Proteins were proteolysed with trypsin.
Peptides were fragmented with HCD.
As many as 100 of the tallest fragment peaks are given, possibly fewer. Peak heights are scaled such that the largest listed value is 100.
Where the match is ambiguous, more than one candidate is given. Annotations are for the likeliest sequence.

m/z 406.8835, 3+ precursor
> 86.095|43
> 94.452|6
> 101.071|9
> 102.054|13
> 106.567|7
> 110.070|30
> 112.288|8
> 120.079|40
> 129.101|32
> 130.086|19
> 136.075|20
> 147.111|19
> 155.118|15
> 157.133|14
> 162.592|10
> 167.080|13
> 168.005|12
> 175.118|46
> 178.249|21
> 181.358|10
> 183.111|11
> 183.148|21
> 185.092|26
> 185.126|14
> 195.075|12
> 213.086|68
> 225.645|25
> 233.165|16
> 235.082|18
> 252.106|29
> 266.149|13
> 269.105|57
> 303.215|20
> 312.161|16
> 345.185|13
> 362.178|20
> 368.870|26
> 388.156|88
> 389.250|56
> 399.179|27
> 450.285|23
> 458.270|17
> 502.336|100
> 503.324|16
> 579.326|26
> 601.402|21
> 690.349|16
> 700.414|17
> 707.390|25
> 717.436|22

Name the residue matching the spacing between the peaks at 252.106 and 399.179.
With a residue mass of 147.068, phenylalanine (F) matches the gap of 147.073.

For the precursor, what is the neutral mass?
1217.629 Da. Working: subtract the proton mass 1.00728 from the m/z, then multiply by 3.

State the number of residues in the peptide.
Length: 9 residues.

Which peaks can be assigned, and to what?
y1 at 175.118 | y2 at 303.215 | y3 at 450.285 | y3(2+) at 225.645 | y4 at 579.326 | y5 at 707.390 | y8(3+) at 368.870 | b2 at 252.106 | b3 at 399.179 | y5-NH3 at 690.349 | y5-H2O(2+) at 345.185 | b2-NH3 at 235.082 | immonium L/I at 86.095 | immonium Q at 101.071 | immonium E at 102.054 | immonium H at 110.070 | immonium F at 120.079

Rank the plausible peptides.
NHFIQEFKR - secure